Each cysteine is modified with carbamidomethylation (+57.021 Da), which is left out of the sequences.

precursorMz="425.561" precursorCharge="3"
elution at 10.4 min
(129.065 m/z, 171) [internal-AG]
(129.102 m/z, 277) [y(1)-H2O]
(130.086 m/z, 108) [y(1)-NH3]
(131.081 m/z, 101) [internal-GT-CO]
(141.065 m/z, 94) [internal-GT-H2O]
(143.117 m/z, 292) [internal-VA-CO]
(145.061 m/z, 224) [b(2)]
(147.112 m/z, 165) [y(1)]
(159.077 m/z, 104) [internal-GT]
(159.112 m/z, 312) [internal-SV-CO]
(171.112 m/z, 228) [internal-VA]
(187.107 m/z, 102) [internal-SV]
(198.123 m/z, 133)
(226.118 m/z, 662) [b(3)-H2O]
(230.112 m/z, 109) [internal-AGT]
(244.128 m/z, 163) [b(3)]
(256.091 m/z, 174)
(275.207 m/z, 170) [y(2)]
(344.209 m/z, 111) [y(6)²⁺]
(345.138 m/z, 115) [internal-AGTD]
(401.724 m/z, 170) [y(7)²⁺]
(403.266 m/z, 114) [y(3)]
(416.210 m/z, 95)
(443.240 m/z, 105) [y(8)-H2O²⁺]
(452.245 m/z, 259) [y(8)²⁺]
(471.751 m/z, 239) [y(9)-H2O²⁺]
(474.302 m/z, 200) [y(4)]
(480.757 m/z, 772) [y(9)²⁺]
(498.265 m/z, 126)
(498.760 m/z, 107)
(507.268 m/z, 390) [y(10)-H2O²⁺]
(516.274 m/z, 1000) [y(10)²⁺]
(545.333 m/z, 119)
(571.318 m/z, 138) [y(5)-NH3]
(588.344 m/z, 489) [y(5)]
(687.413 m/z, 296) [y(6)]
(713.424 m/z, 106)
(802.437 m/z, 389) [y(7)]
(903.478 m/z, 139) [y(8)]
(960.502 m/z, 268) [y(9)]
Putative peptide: GSVAGTDVNAQKK
Confidence: 0.99
Mods: none | Calculated monoisotopic mass: 1273.6626 Da | Bond coverage: 11 of 12 | Organism: Caenorhabditis elegans | Observed mass: 1273.661 Da | Order not fixed by the main ion series: G1-S2

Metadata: Organism(s): Caenorhabditis elegans. The sample: material: embryos; treatment: heat stress (26 °C); extract: GFP-Trap immunoprecipitation. Peptides were produced with trypsin as the protease. How were the spectra acquired? On Orbitrap Exploris 480, using HCD.